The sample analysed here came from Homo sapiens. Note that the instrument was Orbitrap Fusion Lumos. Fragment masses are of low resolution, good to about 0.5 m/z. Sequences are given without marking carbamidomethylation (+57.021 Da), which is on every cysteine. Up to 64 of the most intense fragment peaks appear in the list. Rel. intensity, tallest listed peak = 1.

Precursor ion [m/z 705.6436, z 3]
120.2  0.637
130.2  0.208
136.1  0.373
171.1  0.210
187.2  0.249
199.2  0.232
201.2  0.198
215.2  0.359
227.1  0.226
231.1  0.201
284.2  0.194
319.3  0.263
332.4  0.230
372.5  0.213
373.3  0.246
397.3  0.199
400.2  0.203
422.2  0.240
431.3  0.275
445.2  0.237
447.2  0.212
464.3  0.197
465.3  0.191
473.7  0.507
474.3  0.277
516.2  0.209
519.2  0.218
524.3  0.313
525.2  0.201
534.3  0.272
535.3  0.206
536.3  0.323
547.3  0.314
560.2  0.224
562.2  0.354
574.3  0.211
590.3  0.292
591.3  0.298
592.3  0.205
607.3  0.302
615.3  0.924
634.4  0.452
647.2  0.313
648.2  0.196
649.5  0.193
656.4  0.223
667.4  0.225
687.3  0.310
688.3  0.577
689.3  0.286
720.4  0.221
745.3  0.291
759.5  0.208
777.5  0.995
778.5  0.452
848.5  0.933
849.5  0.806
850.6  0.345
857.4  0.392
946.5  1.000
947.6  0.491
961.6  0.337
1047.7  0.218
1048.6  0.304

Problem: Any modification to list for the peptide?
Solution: Yes (phosphorylation on S1 and phosphorylation on S3).

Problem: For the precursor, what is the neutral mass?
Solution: It is 2113.909 Da, since (m/z − 1.00728) × 3 gives that value.

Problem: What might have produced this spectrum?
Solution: S[Phospho]PS[Phospho]GGAAGPLLTPSQSLDGSR (0.85); else S[Phospho]PSGGAAGPLLT[Phospho]PSQSLDGSR (0.10)
The doubt is over which residue is modified.

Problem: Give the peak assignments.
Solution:
y3: 319.3
y5: 547.3
y6: 634.4
y8: 849.5
y9: 946.5
y10: 1047.7
y10^2: 524.3
b7: 688.3
b8: 745.3
b6-98: 519.2
b7-98: 590.3
b8-98: 647.2
b10-98: 857.4
b12-98^2: 536.3
b7 iso1: 689.3
y8 iso1: 850.6
y9 iso1: 947.6

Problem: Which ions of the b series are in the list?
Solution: b7 and b8.

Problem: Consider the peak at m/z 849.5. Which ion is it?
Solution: The signal at m/z 849.5 corresponds to y8, namely the last 8 residues (SQSLDGSR), charge 1+.

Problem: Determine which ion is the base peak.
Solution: The ion observed at m/z 946.5 is y9. It represents the last 9 residues (PSQSLDGSR), charge 1+.